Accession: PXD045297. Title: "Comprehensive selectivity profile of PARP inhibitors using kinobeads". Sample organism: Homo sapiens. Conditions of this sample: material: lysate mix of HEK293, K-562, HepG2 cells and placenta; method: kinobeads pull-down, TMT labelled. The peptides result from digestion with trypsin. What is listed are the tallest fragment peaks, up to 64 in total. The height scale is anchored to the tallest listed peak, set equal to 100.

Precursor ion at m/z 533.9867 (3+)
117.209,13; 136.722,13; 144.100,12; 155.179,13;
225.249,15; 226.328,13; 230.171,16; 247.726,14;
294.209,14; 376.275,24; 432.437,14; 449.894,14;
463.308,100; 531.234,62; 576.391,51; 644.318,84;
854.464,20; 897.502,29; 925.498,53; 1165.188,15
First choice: C[+57.0215]RVDLPLAVLSK[+229.1629], probability 0.99
Modifications: carbamidomethylation on C1 and a TMT 6/10/11-plex tag on K12
Calculated monoisotopic mass: 1598.9381 Da
From protein: dCTP pyrophosphatase 1 (DCTPP1, Q9H773)
Protein's organism: Homo sapiens
Observed mass: 1598.938 Da
Order taken from the database: C1-D4, P6-A8
Peak identities: y1 +K[+229.1629] at 376.275 | y2 +S at 463.308 | y3 +L at 576.391 | b4 at 531.234 | b5 +L at 644.318 | b8 +PLA at 925.498 | a8 at 897.502 | whole tag at 230.171